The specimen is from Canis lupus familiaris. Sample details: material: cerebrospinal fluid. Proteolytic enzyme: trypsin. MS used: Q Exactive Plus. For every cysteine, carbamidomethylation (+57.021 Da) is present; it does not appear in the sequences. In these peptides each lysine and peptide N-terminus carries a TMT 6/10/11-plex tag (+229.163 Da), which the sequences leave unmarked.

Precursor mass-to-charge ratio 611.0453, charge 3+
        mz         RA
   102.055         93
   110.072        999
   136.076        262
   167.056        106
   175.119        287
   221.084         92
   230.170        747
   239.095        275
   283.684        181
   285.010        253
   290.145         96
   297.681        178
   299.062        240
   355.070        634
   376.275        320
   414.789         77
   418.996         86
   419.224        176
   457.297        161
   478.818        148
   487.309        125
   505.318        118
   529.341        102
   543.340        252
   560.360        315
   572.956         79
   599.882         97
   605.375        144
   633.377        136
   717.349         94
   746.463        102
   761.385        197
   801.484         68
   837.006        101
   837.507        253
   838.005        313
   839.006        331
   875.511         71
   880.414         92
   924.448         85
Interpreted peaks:
y1 +K	376.275
y2 +E	505.318
y3 +Q	633.377
y4 +L	746.463
y5 +E	875.511
b3 2+ +QKL	414.789
b4 2+ +Q	478.818
b5 2+ +E	543.340
b6 2+ +L	599.882
y2-H2O	487.309
precursor-NH3 3+	605.375
Imm-E	102.055
tag ion	230.170
Best candidate: QKLQELQEK (very strong, 99%)
Modifications: only the fixed ones | Matched intensity: 29% | Cleavages seen: 6 of 8 | Precursor neutral mass: 1830.114 Da | Stretches of unproven order: Q1-L3